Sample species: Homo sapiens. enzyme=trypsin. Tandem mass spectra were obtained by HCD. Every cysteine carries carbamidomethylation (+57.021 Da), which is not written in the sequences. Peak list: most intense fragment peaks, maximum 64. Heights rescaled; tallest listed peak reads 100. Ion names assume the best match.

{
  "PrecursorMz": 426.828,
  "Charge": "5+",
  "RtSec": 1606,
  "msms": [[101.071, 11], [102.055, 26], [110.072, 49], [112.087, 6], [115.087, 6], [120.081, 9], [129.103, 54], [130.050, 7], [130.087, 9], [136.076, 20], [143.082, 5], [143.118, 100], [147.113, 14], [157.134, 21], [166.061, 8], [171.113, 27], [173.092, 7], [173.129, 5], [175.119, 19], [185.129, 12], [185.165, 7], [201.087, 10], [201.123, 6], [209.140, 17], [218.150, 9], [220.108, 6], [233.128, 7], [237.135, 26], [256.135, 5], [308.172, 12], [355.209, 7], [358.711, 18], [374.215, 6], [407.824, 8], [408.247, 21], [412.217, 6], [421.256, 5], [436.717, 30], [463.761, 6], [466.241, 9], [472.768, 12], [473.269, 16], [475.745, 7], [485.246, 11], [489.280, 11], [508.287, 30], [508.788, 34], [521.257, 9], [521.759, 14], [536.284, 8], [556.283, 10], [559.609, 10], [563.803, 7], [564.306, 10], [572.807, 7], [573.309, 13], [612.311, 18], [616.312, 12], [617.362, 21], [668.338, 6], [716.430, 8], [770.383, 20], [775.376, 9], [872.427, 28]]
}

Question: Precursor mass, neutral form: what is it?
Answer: The neutral mass is 2129.104 Da, from (m/z − 1.00728) × 5.

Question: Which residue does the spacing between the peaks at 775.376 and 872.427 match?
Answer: The gap is 97.051, which matches proline (P), residue mass 97.053.

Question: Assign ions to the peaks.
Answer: 147.11 [y1 +K], 218.15 [y2 +A], 355.21 [y3 +H], 612.31 [y5 +EQ], 775.38 [y6 +Y], 872.43 [y7 +P], 436.72 [y7^2], 770.38 [y14^2], 559.61 [y15^3 +H], 616.31 [y17^3 +AV], 171.11 [b2 +AV], 129.10 [y1-H2O], 130.09 [y1-NH3], 201.12 [y2-NH3], 466.24 [y4-NH3], 143.12 [a2], 308.17 [internal AVH], 412.22 [internal PDKA], 421.26 [internal LAVH], 101.07 [imm(Q)], 102.06 [imm(E)], 110.07 [imm(H)], 136.08 [imm(Y)]

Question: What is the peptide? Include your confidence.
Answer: AVLAVHPDKAAGQPYEQHAK
Match confidence: high, 99%

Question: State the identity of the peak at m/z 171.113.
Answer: That's b2 at m/z 171.113, in other words the first 2 residues (AV), charge 1+.

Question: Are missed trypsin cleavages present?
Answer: After K9; 1 in total.

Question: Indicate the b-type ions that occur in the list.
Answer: b2.

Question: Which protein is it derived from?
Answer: Cyclin-G-associated kinase (GAK, O14976), residues 1270 to 1289.